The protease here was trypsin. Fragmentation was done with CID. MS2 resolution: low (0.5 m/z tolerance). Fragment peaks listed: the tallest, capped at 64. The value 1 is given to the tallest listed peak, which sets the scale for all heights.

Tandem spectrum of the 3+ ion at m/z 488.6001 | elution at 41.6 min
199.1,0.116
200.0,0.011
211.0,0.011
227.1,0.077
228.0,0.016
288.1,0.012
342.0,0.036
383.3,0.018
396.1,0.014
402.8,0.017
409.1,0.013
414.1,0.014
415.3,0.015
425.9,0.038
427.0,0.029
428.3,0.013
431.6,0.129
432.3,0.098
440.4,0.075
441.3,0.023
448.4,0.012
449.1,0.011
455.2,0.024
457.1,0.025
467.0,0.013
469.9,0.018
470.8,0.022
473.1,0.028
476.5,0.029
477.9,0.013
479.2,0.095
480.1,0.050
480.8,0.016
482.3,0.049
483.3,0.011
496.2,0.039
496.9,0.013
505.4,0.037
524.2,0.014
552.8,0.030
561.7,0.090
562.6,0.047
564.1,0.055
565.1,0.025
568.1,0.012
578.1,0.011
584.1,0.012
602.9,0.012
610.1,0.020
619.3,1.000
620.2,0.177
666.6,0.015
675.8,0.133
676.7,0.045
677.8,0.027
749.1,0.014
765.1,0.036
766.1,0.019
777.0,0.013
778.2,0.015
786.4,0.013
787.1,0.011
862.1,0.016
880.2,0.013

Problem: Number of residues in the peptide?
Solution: Residue count: 12.

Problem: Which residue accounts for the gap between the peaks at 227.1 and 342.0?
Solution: Spacing 114.9 -> aspartate (D), residue mass 115.0.

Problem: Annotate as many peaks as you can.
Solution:
m/z 199.1: a2
m/z 227.1: b2
m/z 342.0: b3
m/z 431.6: y7-H2O 2+
m/z 455.2: b4
m/z 505.4: y8 2+
m/z 561.7: y9 2+
m/z 619.3: y10 2+
m/z 675.8: y11 2+

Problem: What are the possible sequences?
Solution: {"ILDIEPTEIHQR": 0.98}

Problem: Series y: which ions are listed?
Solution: y8, y9, y10 and y11.

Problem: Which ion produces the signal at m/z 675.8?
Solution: The ion at m/z 675.8 is y11 2+, corresponding to the last 11 residues (LDIEPTEIHQR), charge 2+.

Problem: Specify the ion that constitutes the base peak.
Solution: The ion observed at m/z 619.3 is y10 2+. It represents the last 10 residues (DIEPTEIHQR), charge 2+.